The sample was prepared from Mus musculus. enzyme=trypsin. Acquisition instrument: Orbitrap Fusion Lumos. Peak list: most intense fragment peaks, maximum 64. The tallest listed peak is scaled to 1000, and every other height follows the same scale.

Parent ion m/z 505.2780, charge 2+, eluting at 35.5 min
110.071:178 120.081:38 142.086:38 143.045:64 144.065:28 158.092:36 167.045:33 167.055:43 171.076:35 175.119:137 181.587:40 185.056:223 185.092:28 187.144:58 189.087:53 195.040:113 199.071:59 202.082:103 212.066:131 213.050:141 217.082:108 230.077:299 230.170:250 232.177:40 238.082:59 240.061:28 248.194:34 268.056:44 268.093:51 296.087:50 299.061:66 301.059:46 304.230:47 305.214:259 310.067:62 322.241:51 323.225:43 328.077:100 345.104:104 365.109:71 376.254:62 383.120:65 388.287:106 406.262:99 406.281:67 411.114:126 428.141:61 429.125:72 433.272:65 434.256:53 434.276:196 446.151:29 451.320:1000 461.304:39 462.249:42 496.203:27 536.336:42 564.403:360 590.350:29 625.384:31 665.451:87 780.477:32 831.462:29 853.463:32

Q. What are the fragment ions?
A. 451.320 (y1) | 564.403 (y2) | 665.451 (y3) | 780.477 (y4) | 230.077 (b3) | 345.104 (b4) | 446.151 (b5) | 212.066 (b3-H2O) | 428.141 (b5-H2O) | 202.082 (a3) | 305.214 (cleaved tag)

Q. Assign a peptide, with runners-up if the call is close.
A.
1) GGDDTLK[+304.2071], strong

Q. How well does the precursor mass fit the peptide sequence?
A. theoretical_mz=505.2779; error=+0.2 ppm.

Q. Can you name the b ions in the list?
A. b3, b4 and b5.

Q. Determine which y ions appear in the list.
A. y1, y2, y3 and y4.